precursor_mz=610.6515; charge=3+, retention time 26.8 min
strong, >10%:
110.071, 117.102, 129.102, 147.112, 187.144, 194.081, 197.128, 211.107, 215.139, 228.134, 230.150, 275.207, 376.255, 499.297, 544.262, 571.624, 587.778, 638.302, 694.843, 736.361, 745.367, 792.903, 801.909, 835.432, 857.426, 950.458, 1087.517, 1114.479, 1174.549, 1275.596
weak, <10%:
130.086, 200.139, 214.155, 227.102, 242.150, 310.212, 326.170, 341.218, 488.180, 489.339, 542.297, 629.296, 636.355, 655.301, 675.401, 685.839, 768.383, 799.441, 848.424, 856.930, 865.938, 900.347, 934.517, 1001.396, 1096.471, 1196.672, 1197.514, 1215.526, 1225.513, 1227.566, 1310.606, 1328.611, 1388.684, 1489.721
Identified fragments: {"immonium H": 110.07, "y1-18": 129.10, "y1-17": 130.09, "y1": 147.11, "IT-28 internal": 187.14, "IT-18 internal": 197.13, "a2": 200.14, "b2-17": 211.11, "QI-28 internal": 214.16, "IT internal": 215.14, "b2": 228.13, "TK internal": 230.15, "QI internal": 242.15, "y2": 275.21, "b3": 341.22, "y3": 376.26, "y4": 489.34, "y9(2+)": 544.26, "y10(2+)": 587.78, "y11-18(2+)": 629.30, "y11(2+)": 638.30, "y6": 675.40, "y12-18(2+)": 685.84, "y12(2+)": 694.84, "y13-18(2+)": 736.36, "y13(2+)": 745.37, "y14-18(2+)": 792.90, "y14(2+)": 801.91, "y7": 835.43, "y15-18(2+)": 856.93, "y15-17(2+)": 857.43, "y15(2+)": 865.94, "y8": 950.46, "y9": 1087.52, "y10": 1174.55, "y11": 1275.60, "y12": 1388.68, "y13": 1489.72}
Best match: VQITLTSHDC[Carbamidomethyl]GELTKK (very high, 99%)
Modified residues: carbamidomethylation on C10
Molecular formula: C77H132N22O27S
Calculated monoisotopic mass: 1828.9353 Da
Precursor mass error: -1.4 ppm
Share of listed intensity explained: 78%
Bond coverage: 14 of 15
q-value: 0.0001
From protein: Pterin-4-alpha-carbinolamine dehydratase 2 (PCBD2, Q9H0N5)
Taxon: Homo sapiens
Residues the ladder does not order: G11-E12
Probably co-isolated: RLQGSGVTVNALHPGVAR (3+), giving y5 499.30, y6 636.36, b8 799.44, y9 934.52, b12 1196.67

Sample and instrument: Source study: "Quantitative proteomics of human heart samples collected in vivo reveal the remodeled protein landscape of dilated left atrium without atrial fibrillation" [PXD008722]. Species of origin: Homo sapiens. Sample conditions: material: right atrium biopsy; clinical group: mitral valve regurgitation; fraction: 2. Protease used: trypsin. Instrument: Q Exactive, HCD.